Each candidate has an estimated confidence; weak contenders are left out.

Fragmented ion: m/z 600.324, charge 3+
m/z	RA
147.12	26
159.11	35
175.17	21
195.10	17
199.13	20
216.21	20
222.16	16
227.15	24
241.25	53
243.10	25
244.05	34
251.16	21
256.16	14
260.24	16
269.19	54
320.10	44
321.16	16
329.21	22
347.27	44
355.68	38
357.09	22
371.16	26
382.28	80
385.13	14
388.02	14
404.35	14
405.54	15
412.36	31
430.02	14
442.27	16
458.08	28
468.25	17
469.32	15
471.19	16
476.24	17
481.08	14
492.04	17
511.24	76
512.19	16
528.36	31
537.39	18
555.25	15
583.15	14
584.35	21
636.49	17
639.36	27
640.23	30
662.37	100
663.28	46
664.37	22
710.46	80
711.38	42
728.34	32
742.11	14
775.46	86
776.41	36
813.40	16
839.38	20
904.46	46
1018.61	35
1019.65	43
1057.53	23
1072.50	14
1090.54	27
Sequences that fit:
- (ac)-LLLEQAANEIWESIK 85%
Formula: C82H131N19O26
Monoisotopic mass: 1797.9513 Da
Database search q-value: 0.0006
Protein: Ubiquitin-like modifier-activating enzyme ATG7 (ATG7, O95352)
Organism: Homo sapiens
Observed mass: 1797.950 Da
Peak labels:
- 147.12: y1
- 159.11: immonium W
- 241.25: a2
- 251.16: b2-18
- 260.24: y2
- 269.19: b2
- 329.21: y3-18
- 347.27: y3
- 382.28: b3
- 476.24: y4
- 511.24: b4
- 512.19: b4 iso1
- 639.36: b5
- 662.37: y5
- 663.28: y5 iso1
- 710.46: b6
- 711.38: b6 iso1
- 775.46: y6
- 776.41: y6 iso1
- 904.46: y7
- 1018.61: y8
- 1072.50: y9-17

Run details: Species in the dataset: Homo sapiens and Mus musculus. Conditions of this sample: extract: in-gel tryptic digest. Protease: trypsin. Mass spectrometer: Orbitrap Fusion Lumos. Fragmentation method: HCD. The fragment scans are low resolution (about ±0.5 m/z).